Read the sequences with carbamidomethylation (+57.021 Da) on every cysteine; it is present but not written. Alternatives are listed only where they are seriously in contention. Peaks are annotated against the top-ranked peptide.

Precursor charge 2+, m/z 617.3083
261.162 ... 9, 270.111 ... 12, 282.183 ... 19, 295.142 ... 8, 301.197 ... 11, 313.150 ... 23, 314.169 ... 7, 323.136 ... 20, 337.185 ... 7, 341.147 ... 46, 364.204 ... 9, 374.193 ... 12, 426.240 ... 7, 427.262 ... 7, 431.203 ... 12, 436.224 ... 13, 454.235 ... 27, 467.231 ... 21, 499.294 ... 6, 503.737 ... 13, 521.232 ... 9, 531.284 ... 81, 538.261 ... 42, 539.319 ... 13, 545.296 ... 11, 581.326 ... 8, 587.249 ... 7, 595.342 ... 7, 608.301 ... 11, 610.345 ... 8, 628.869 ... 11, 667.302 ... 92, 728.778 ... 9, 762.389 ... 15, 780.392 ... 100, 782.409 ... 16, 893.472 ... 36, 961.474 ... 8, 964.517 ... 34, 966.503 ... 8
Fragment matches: [(467.231, "y3 +YER"), (538.261, "y4 +A"), (667.302, "y5 +E"), (780.392, "y6 +L"), (893.472, "y7 +L"), (964.517, "y8 +A"), (531.284, "y9 2+ +P"), (270.111, "b3 +N(deam)GP"), (341.147, "b4 +A"), (454.235, "b5 +L"), (521.232, "y4-NH3"), (762.389, "y6-H2O"), (323.136, "b4-H2O"), (436.224, "b5-H2O"), (313.150, "a4"), (426.240, "a5"), (608.301, "precursor-H2O 2+"), (282.183, "internal PAL")]
Assignment: N(deam)GPALLEAYER
Confidence: 99%
Competing matches: none in contention
Mods: deamidation on N1 | Monoisotopic mass: 1232.6037 Da | Cleavages seen: 7 of 10 | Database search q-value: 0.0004 | Measured neutral mass: 1232.602 Da | Stretches of unproven order: N1-G2, Y9-R11

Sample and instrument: Biological source: Ovis aries. Digestion of the proteins employed trypsin. These spectra were measured on timsTOF Pro.